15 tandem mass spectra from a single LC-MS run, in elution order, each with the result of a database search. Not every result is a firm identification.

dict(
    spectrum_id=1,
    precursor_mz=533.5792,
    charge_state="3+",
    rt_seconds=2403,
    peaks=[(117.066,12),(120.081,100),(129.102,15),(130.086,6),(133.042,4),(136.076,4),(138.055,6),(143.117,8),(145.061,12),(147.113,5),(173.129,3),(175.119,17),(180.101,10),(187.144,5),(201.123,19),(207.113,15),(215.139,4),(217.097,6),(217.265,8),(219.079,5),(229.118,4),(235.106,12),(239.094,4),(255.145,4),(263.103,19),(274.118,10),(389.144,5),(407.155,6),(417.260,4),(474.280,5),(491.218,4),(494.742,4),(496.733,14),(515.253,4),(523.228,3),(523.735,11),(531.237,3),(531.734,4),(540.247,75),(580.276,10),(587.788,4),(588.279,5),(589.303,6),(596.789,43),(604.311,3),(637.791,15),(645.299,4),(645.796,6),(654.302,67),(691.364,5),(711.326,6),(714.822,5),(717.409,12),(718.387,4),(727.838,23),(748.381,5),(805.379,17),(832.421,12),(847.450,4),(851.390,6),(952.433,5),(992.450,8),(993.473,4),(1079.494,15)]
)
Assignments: 175.12 (y1 +R) | 474.28 (y3 +NK[Carbamidomethyl]) | 589.30 (y4 +D) | 717.41 (y5 +K) | 832.42 (y6 +D) | 992.45 (y7 +C[Carbamidomethyl]) | 496.73 (y7++) | 1079.49 (y8 +S) | 540.25 (y8++) | 596.79 (y9++ +I) | 654.30 (y10++ +D) | 727.84 (y11++ +F) | 145.06 (b2 +GS) | 407.16 (b4 +FD) | 531.24 (y8-H2O++) | 531.73 (y8-NH3++) | 587.79 (y9-H2O++) | 588.28 (y9-NH3++) | 645.30 (y10-H2O++) | 645.80 (y10-NH3++) | 274.12 (b3-H2O) | 389.14 (b4-H2O) | 117.07 (a2) | 173.13 (internal IS-CO) | 201.12 (internal IS) | 207.11 (internal SF-CO) | 217.10 (internal SF-H2O) | 229.12 (internal DI) | 235.11 (internal SF) | 263.10 (internal FD) | 120.08 (Imm-F) | 133.04 (Imm-C(cam))
Proposed sequence: GSFDISC[Carbamidomethyl]DKDNK[Carbamidomethyl]R (possible, 60%) / GSFDISC[Carbamidomethyl]DKD[Carbamidomethyl]NKR (unlikely, 10%) / GSFDISC[Carbamidomethyl]DK[Carbamidomethyl]DNKR (unlikely, 5%)
Same sequence; the site is what is uncertain.

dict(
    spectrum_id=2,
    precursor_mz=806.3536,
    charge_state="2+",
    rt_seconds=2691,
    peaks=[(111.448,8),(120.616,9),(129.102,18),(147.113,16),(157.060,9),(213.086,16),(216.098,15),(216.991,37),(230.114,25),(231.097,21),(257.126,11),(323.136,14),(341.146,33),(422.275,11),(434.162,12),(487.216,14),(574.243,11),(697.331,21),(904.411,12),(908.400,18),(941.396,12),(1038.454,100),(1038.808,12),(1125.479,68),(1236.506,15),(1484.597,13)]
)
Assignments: 147.11 (y1 +K) | 422.28 (y3 +FK) | 697.33 (y5 +C[Carbamidomethyl]D) | 941.40 (y7 +ED) | 1038.45 (y8 +P) | 1125.48 (y9 +S) | 231.10 (b2 +[Formyl]-TT) | 487.22 (b4 +QQ) | 574.24 (b5 +S) | 129.10 (y1-H2O) | 1236.51 (y10-NH3) | 213.09 (b2-H2O) | 341.15 (b3-H2O) | 216.10 (internal QS) | 230.11 (internal TQ) | 257.13 (internal QQ)
Proposed sequence: [Formyl]-TTQQSPEDC[Carbamidomethyl]DFKK (possible, 55%) / T[Formyl]TQQSPEDC[Carbamidomethyl]DFKK (unlikely, 15%) / TT[Formyl]QQSPEDC[Carbamidomethyl]DFKK (unlikely, 15%)
Same sequence; the site is what is uncertain.

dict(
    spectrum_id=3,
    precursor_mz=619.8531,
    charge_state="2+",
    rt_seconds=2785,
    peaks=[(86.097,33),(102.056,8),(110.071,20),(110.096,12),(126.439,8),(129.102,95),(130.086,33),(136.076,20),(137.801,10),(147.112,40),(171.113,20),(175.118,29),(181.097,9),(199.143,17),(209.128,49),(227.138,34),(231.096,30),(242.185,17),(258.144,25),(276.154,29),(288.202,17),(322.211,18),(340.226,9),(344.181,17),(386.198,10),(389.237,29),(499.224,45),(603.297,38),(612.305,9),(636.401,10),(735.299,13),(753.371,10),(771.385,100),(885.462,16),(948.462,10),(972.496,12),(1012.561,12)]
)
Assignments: 147.11 (y1 +K) | 276.15 (y2 +E) | 603.30 (y5 +PET) | 771.39 (y7 +PA) | 386.20 (y7++) | 1012.56 (y9 +IK) | 227.14 (b2 +[Delta:H(2)C(2)]-VT) | 340.23 (b3 +I) | 636.40 (b6 +KPA) | 129.10 (y1-H2O) | 130.09 (y1-NH3) | 258.14 (y2-H2O) | 753.37 (y7-H2O) | 209.13 (b2-H2O) | 322.21 (b3-H2O) | 199.14 (a2) | 231.10 (internal ET) | 242.19 (internal IK) | 86.10 (Imm-L/I) | 102.06 (Imm-E)
Proposed sequence: [Delta:H(2)C(2)]-VTIKPAPETEK (probable, 90%)

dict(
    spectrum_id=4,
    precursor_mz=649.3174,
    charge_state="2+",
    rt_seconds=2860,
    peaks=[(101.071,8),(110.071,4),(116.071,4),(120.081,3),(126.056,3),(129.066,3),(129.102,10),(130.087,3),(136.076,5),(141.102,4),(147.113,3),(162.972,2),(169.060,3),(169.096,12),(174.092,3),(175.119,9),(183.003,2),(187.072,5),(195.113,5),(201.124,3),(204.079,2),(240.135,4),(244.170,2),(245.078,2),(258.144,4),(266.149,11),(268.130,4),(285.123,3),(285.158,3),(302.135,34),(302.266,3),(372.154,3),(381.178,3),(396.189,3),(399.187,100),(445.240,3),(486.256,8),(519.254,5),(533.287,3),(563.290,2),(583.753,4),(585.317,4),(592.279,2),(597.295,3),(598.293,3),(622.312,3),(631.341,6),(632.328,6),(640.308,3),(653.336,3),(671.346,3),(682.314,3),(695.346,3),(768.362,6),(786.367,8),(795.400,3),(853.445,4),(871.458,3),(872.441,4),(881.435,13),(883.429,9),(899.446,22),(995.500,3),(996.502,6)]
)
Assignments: 302.14 (y3 +PAD) | 399.19 (y4 +P) | 187.07 (b2 +EG) | 786.37 (b7) | 899.45 (b8 +I) | 996.50 (b9 +P) | 381.18 (y4-H2O) | 169.06 (b2-H2O) | 268.13 (b3-H2O) | 396.19 (b4-H2O) | 768.36 (b7-H2O) | 881.44 (b8-H2O) | 258.14 (a3) | 871.46 (a8) | 640.31 (precursor-H2O++) | 141.10 (internal PA-CO) | 169.10 (internal PA) | 195.11 (internal PP) | 245.08 (internal ED) | 266.15 (internal PPA) | 285.16 (internal GVQ) | 486.26 (internal KEDI) | 101.07 (Imm-Q)
Proposed sequence: EGVQKEDIPPAD (probable, 90%)

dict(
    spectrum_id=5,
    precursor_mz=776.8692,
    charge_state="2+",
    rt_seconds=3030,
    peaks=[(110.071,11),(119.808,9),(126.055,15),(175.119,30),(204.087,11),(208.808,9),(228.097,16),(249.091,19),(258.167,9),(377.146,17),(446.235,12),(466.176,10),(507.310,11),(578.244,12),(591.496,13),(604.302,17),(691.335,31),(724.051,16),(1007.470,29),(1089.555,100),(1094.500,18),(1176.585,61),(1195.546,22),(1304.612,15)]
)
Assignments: 175.12 (y1 +R) | 446.24 (y4 +VGD) | 604.30 (y6 +AS) | 691.34 (y7 +S) | 1089.56 (y11) | 1176.59 (y12 +S) | 249.09 (b2 +M[Oxidation]T) | 377.15 (b3 +Q)
Proposed sequence: M[Oxidation]TQSPSTLSASVGDR (confident, 99%)

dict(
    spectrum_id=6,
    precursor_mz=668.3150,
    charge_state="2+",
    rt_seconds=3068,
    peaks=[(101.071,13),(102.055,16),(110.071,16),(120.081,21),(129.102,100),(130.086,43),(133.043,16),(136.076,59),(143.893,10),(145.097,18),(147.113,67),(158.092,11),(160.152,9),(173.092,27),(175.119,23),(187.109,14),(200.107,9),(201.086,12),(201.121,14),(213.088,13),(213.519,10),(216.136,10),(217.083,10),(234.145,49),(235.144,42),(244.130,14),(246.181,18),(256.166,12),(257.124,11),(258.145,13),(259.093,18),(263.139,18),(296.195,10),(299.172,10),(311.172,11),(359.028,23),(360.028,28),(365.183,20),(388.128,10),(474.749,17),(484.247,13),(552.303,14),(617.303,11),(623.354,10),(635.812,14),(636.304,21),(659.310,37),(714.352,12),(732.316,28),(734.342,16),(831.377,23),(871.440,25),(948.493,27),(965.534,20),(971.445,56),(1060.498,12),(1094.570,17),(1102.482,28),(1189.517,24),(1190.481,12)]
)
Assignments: 147.11 (y1 +K) | 234.15 (y2 +S) | 365.18 (y3 +M) | 948.49 (y8) | 474.75 (y8++) | 259.09 (b2 +ET[Formyl]) | 971.45 (b8) | 1102.48 (b9 +M) | 1189.52 (b10 +S) | 129.10 (y1-H2O) | 130.09 (y1-NH3) | 216.14 (y2-H2O) | 1060.50 (y9-NH3) | 102.06 (a1) | 659.31 (precursor-H2O++) | 101.07 (Imm-Q)
Proposed sequence: ET[Formyl]EGLRQEMSK (possible, 60%) / [Formyl]-ETEGLRQEMSK (unlikely, 25%)
Same sequence; the site is what is uncertain.

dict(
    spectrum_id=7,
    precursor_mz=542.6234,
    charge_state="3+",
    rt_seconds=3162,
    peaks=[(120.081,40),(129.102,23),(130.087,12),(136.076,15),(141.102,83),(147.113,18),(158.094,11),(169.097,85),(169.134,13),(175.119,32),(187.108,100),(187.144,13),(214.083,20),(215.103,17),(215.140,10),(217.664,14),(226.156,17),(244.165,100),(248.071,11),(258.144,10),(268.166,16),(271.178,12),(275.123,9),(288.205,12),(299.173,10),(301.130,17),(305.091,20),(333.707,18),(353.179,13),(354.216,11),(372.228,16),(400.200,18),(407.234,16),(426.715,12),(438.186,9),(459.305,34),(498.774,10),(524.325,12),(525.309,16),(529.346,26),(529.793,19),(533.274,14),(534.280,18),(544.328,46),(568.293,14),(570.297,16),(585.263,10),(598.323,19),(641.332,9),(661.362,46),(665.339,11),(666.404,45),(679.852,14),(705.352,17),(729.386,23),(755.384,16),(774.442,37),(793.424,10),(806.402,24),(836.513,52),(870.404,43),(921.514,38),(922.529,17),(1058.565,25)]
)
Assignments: 147.11 (y1 +K) | 459.31 (y4 +GVR) | 661.36 (y6 +SD) | 774.44 (y7 +I) | 921.51 (y8 +F) | 1058.57 (y9 +H) | 529.79 (y9++) | 598.32 (y10++ +H) | 679.85 (y11++ +Y) | 729.39 (y12++ +V) | 169.10 (b2 +[Delta:H(2)C(2)]-AA) | 268.17 (b3 +V) | 568.29 (b5 +YH) | 705.35 (b6 +H) | 353.18 (b6++) | 426.72 (b7++ +F) | 129.10 (y1-H2O) | 130.09 (y1-NH3) | 141.10 (a2) | 400.20 (internal VYH) | 438.19 (internal YHH) | 585.26 (internal YHHF) | 120.08 (Imm-F) | 136.08 (Imm-Y)
Proposed sequence: [Delta:H(2)C(2)]-AAVYHHFISDGVRK (probable, 85%)

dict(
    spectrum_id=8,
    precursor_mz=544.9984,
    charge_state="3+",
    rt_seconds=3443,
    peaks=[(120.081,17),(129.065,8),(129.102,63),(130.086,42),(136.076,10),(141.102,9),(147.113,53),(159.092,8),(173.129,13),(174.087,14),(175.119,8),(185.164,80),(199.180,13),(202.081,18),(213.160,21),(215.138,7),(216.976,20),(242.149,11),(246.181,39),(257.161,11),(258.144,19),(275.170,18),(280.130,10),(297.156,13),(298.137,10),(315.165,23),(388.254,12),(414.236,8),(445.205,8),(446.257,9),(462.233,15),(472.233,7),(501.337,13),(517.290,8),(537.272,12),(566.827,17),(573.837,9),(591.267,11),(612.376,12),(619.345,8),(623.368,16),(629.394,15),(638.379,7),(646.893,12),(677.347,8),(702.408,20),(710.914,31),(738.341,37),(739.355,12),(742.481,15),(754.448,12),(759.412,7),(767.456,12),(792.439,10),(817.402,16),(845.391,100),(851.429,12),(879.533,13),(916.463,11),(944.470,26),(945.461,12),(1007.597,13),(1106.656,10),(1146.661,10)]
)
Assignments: 147.11 (y1 +K) | 275.17 (y2 +Q) | 388.25 (y3 +L) | 501.34 (y4 +L) | 629.39 (y5 +Q) | 742.48 (y6 +I) | 879.53 (y7 +H) | 1007.60 (y8 +Q) | 1106.66 (y9 +V) | 710.91 (y11++ +EK[Carbamidomethyl]) | 767.46 (y12++ +I) | 213.16 (b2 +VI) | 754.45 (b6) | 446.26 (b7++ +H) | 566.83 (b9++ +IQ) | 623.37 (b10++ +L) | 129.10 (y1-H2O) | 130.09 (y1-NH3) | 257.16 (y2-H2O) | 258.14 (y2-NH3) | 612.38 (y5-NH3) | 702.41 (y11-NH3++) | 185.16 (a2) | 414.24 (internal EK[Carbamidomethyl]V)
Proposed sequence: VIEK[Carbamidomethyl]VQHIQLLQK (possible, 60%) / VIE[Carbamidomethyl]KVQHIQLLQK (unlikely, 15%)
Same sequence; the site is what is uncertain.

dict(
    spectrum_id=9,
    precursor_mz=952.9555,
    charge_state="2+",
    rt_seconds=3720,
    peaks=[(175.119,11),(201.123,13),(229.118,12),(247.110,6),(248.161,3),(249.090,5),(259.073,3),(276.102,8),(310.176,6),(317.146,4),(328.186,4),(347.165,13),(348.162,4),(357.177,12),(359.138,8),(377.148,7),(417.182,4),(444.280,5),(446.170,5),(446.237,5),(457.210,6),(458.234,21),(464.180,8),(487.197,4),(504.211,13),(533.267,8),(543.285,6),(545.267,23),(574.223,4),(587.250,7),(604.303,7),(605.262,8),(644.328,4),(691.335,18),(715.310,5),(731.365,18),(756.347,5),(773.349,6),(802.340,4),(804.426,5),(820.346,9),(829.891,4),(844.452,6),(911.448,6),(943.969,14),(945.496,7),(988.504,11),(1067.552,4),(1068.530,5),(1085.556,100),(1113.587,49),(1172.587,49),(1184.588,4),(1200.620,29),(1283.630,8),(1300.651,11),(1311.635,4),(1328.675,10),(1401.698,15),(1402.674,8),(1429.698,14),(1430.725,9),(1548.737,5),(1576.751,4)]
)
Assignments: 175.12 (y1 +R) | 347.17 (y3 +GD) | 1172.59 (y12) | 1300.65 (y13 +Q) | 1401.70 (y14 +T) | 1548.74 (y15 +M[Oxidation]) | 229.12 (b2 +DI) | 357.18 (b3 +Q) | 504.21 (b4 +M[Oxidation]) | 605.26 (b5 +T) | 1283.63 (y13-NH3) | 829.89 (y16-H2O++) | 587.25 (b5-H2O) | 715.31 (b6-H2O) | 201.12 (a2) | 359.14 (internal QM[Oxidation]T-H2O) | 377.15 (internal QM[Oxidation]T)
Proposed sequence: DIQM[Oxidation]TQT[Dehydrated]PSSLSASLGDR (unlikely, 10%) / DIQM[Oxidation]TQTPS[Dehydrated]SLSASLGDR (unlikely, 5%) / DIQM[Oxidation]TQTPSS[Dehydrated]LSASLGDR (unlikely, 5%) / DIQM[Oxidation]TQTPSSLS[Dehydrated]ASLGDR (unlikely, 5%)
Same sequence; the site is what is uncertain.

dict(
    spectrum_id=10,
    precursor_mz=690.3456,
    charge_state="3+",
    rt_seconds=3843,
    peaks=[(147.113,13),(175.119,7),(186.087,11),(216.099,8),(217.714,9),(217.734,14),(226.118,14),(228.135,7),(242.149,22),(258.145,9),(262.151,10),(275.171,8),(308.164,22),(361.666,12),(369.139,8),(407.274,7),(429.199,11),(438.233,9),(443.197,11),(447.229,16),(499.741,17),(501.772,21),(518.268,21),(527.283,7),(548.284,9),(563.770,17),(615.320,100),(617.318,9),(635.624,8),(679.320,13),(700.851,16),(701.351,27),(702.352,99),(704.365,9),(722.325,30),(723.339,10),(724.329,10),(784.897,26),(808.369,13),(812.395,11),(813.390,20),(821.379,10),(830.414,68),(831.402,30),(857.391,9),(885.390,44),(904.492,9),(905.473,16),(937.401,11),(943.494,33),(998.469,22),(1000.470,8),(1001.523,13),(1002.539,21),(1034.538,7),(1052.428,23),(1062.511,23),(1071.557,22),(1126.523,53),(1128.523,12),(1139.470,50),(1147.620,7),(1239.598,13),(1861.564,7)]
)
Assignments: 175.12 (y1 +R) | 262.15 (y2 +S) | 447.23 (y4 +GQ) | 518.27 (y5 +A) | 615.32 (y6 +P) | 308.16 (y6++) | 702.35 (y7 +S) | 830.41 (y8 +Q) | 943.49 (y9 +I) | 1071.56 (y10 +Q) | 722.33 (b6) | 361.67 (b6++) | 885.39 (b7 +Y) | 443.20 (b7++) | 998.47 (b8 +L) | 499.74 (b8++) | 1126.52 (b9 +Q) | 563.77 (b9++) | 812.40 (y8-H2O) | 813.39 (y8-NH3) | 701.35 (y13-NH3++) | 831.40 (b15-H2O++) | 857.39 (a7) | 186.09 (internal GQ) | 216.10 (internal QS) | 226.12 (internal PAG) | 242.15 (internal LQ)
Proposed sequence: SRPYM[Oxidation]AYLQIQSPAGQSR (probable, 95%)

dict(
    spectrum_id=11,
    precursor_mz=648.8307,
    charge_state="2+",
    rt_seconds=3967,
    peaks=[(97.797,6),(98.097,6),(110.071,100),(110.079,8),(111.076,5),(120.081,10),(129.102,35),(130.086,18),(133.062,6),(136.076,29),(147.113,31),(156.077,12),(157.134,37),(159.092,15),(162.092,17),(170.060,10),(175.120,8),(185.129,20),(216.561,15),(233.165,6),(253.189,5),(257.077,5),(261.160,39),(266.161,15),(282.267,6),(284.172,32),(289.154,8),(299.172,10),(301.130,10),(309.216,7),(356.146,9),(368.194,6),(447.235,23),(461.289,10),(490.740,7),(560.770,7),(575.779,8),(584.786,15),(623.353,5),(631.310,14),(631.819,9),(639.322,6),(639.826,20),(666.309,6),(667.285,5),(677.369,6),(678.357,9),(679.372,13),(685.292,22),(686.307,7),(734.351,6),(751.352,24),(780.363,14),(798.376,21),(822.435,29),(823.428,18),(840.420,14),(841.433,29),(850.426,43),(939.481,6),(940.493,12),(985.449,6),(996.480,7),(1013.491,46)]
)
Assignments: 147.11 (y1 +K) | 284.17 (y2 +H) | 447.24 (y3 +Y) | 685.29 (y5 +D[Cation:Al]V) | 798.38 (y6 +I) | 185.13 (b2 +AL) | 299.17 (b3 +N) | 751.35 (b7) | 850.43 (b8 +V) | 1013.49 (b9 +Y) | 575.78 (b10++ +H) | 129.10 (y1-H2O) | 130.09 (y1-NH3) | 266.16 (y2-H2O) | 667.29 (y5-H2O) | 780.36 (y6-H2O) | 490.74 (y8-H2O++) | 368.19 (b4-H2O) | 157.13 (a2) | 822.44 (a8) | 639.83 (precursor-H2O++) | 301.13 (internal YH) | 110.07 (Imm-H) | 136.08 (Imm-Y) | 111.08 (Imm-H 13C)
Proposed sequence: ALNSIIDVYHK with an aluminium ion in place of three protons (+23.958 Da); the site is not settled (probable, 90%)

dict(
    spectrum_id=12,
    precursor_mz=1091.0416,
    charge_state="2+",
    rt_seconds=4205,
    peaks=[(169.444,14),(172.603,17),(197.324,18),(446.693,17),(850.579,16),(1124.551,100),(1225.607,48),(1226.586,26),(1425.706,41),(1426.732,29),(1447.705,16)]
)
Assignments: 1124.55 (y8) | 1225.61 (y9 +T) | 1425.71 (y11 +SL)
Proposed sequence: YAASSYLSLTPEQWK[Carbamidomethyl]SHR (unlikely, 20%) / YAASSYLSLTPEQWKSH[Carbamidomethyl]R (unlikely, 15%)
Same sequence; the site is what is uncertain.

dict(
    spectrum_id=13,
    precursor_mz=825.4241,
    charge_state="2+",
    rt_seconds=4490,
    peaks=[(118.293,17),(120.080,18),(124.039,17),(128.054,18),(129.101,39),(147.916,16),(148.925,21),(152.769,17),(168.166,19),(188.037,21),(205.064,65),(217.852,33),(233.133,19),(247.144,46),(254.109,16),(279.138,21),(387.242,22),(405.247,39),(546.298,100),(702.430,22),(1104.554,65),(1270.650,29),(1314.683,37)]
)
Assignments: 279.14 (y2 +M[Oxidation]I) | 546.30 (y5 +PLG) | 405.25 (b3 +KIY) | 702.43 (b6 +PTV) | 1104.55 (b9 +NC[Carbamidomethyl]Q) | 1314.68 (b11 +PL) | 387.24 (b3-H2O) | 205.06 (internal GM[Oxidation])
Proposed sequence: KIYPTVNC[Carbamidomethyl]QPLGM[Oxidation]I (probable, 90%)

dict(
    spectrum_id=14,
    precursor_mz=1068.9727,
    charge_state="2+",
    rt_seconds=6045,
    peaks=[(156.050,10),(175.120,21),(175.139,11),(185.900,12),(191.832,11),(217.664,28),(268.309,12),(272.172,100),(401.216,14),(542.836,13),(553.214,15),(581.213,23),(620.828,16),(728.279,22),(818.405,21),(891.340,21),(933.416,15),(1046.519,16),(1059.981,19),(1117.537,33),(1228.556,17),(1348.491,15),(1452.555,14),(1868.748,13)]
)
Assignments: 175.12 (y1 +R) | 272.17 (y2 +P) | 818.41 (y6) | 933.42 (y7 +D) | 1046.52 (y8 +L) | 1117.54 (y9 +A) | 581.21 (b5) | 728.28 (b6 +F) | 891.34 (b7 +Y) | 553.21 (a5) | 1059.98 (precursor-H2O++)
Proposed sequence: EQLGEFYEALDC[Carbamidomethyl]LC[Carbamidomethyl]IPR with an aluminium ion in place of three protons (+23.958 Da) (unlocalised) (probable, 90%)

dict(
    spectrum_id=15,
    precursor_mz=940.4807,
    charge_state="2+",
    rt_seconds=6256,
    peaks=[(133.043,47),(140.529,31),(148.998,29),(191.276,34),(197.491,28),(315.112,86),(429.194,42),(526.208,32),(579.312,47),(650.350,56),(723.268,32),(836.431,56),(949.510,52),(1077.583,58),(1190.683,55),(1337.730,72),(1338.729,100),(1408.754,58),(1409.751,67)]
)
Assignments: 579.31 (y5) | 650.35 (y6 +A) | 836.43 (y7 +W) | 949.51 (y8 +L) | 1338.73 (y11 +FIQ[Deamidated]) | 1409.75 (y12 +A) | 315.11 (b3 +GPC[Carbamidomethyl]) | 133.04 (Imm-C(cam))
Proposed sequence: GPC[Carbamidomethyl]RAFIQ[Deamidated]LWAFDAVK (likely, 80%) / GPC[Carbamidomethyl]RAFIQLWAFDAVK with an M+1 precursor (unlikely, 5%)
Either deamidation, or the instrument picked a heavier isotope.

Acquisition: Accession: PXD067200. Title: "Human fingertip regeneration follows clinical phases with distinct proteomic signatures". The sample material stems from Homo sapiens. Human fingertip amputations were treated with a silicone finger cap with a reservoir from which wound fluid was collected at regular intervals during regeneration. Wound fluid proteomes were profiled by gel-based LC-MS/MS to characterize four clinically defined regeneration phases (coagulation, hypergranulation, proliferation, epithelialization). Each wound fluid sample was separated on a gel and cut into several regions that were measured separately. Conditions of this sample: material: wound fluid; clinical group: fingertip amputation wound; treatment: silicone finger cap. Proteins were cut into peptides with trypsin. Data acquired on Q Exactive HF.